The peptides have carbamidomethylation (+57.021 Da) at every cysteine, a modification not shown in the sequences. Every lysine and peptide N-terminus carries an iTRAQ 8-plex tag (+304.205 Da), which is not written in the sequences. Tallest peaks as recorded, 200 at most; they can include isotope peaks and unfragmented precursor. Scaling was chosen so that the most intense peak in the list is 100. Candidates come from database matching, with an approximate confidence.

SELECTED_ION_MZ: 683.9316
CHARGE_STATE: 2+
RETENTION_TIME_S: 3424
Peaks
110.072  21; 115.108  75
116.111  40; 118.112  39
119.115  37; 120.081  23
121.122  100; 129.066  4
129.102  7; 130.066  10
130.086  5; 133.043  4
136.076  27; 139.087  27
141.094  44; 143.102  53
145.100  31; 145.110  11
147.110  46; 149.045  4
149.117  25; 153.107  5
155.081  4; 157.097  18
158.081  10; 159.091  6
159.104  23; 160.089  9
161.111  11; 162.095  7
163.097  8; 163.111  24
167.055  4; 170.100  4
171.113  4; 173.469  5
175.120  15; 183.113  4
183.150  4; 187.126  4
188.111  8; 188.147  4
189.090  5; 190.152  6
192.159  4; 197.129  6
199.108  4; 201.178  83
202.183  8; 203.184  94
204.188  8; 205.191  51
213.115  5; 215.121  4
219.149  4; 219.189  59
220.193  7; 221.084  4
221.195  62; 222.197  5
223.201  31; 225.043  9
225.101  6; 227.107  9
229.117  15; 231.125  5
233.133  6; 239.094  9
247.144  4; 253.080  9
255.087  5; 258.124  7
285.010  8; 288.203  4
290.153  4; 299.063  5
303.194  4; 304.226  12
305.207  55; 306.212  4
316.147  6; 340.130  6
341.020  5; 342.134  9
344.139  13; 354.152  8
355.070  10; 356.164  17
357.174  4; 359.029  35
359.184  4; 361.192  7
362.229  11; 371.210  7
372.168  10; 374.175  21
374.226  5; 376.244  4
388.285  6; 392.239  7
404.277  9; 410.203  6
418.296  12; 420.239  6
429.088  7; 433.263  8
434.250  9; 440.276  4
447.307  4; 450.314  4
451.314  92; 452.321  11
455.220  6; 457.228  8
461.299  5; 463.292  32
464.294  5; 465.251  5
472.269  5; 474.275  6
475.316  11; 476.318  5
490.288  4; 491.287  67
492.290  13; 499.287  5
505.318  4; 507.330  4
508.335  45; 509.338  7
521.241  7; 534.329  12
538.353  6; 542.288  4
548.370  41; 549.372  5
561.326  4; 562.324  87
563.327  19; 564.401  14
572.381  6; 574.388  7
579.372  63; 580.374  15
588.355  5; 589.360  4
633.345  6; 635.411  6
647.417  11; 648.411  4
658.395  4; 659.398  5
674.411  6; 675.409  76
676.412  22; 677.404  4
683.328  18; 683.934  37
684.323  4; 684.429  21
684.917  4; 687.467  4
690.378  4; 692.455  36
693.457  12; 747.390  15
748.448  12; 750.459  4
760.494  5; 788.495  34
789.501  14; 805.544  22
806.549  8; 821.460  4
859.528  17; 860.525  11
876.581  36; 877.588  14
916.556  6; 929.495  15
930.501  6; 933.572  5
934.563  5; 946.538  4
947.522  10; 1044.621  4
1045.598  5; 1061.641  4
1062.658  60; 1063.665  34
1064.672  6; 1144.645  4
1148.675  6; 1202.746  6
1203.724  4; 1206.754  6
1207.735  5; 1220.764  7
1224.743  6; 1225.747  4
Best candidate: WALIAGK [fairly high, 95%]
Monoisotopic mass: 1365.8594 Da
Explained intensity: 38%
Backbone bonds with an ion: 6 of 6
Stretches of unproven order: none
Fragment annotation:
451.31,y1
508.34,y2
579.37,y3
692.46,y4
805.54,y5
876.58,y6
491.29,b1
562.32,b2
675.41,b3
788.50,b4
859.53,b5
916.56,b6
463.29,a1
534.33,a2
647.42,a3
760.49,a4
683.93,p(2+)
159.09,immonium W
115.11,reporter ion
116.11,reporter ion
118.11,reporter ion
119.12,reporter ion
121.12,reporter ion
452.32,y1 iso1
464.29,a1 iso1
492.29,b1 iso1
509.34,y2 iso1
563.33,b2 iso1
580.37,y3 iso1
676.41,b3 iso1
684.43,p(2+) iso1
693.46,y4 iso1
789.50,b4 iso1
806.55,y5 iso1
860.53,b5 iso1
877.59,y6 iso1

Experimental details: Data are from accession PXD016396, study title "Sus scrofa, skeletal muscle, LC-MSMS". Biological source: Sus scrofa domesticus. Sample conditions: run type: fraction series; strain: Duroc x Landrace x Large White crossbred; material: longissimus dorsi skeletal muscle; multiplexed diets: control (1.31% lysine), lysine deficiency (0.83% lysine), lysine rescue, pooled reference; fraction: 12. Proteolytic enzyme: trypsin. Instrument used: Orbitrap Fusion. Fragmentation used: HCD.